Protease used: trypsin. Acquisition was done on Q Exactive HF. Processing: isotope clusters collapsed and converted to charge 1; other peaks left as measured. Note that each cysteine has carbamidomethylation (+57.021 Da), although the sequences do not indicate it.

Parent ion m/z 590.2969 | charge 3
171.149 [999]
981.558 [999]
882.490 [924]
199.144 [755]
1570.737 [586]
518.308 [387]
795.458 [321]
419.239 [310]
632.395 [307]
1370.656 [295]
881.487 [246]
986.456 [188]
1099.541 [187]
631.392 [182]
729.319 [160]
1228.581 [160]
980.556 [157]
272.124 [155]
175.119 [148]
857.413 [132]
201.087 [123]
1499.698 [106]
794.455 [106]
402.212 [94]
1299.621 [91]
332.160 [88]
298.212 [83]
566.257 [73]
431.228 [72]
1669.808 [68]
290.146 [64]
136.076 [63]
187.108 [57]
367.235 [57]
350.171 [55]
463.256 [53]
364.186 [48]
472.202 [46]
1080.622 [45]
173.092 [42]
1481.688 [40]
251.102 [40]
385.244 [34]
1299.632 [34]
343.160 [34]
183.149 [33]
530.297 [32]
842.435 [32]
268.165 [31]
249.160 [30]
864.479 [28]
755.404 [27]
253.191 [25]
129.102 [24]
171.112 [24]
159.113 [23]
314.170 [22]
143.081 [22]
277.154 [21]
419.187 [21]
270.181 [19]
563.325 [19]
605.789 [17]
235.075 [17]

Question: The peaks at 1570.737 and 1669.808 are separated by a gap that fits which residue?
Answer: The residue mass of valine (V) is 99.068, which matches the gap of 99.071.

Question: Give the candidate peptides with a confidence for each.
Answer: VVAEAAELEKYFEDR (confident, 99%)

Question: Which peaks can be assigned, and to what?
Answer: 136.076 is imm Y; 143.081 is internal-AA; 171.112 is internal-VA; 171.149 is a2; 173.092 is internal-AE-CO; 175.119 is y1; 199.144 is b2; 201.087 is internal-AE; 270.181 is b3; 272.124 is internal-AEA; 290.146 is y2; 314.170 is internal-AEL; 343.160 is internal-AEAA; 419.187 is y3; 566.257 is y4; 605.789 is y9-H2O++; 729.319 is y5; 857.413 is y6; 986.456 is y7; 1099.541 is y8; 1228.581 is y9; 1299.621 is y10; 1370.656 is y11; 1481.688 is y12-H2O; 1499.698 is y12; 1570.737 is y13; 1669.808 is y14